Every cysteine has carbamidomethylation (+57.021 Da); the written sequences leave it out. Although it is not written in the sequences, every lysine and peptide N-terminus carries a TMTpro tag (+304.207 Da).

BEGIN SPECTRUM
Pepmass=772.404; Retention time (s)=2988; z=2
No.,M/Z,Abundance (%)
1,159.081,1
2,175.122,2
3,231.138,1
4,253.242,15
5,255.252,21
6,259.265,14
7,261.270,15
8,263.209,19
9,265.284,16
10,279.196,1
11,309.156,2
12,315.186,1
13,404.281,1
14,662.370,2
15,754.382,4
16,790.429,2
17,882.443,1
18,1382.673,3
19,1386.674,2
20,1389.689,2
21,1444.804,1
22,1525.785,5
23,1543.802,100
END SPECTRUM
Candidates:
1. VEEQPGEQAPR - probable, 90%
Modified residues: only the fixed ones | Elemental formula: C59[13C]7H107N17[15N]2O23 | Monoisotopic mass: 1542.7963 Da | Bonds covered: 4 of 10 | Precursor neutral mass: 1542.793 Da
Fragment matches: 175.122 y1 +R, 754.382 y7, 882.443 y8 +Q, 404.281 b1 +V, 662.370 b3 +EE, 790.429 b4 +Q, 1543.802 precursor

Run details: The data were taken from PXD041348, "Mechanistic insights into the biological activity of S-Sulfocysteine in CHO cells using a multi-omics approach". Species sampled: Cricetulus griseus. Conditions of this sample: run type: fraction series; strain: CHO-K1 GS; material: cells; extract: tryptic peptides, high pH reversed-phase fraction; fraction: fraction 1. Digest: trypsin. The spectra were recorded on timsTOF Pro.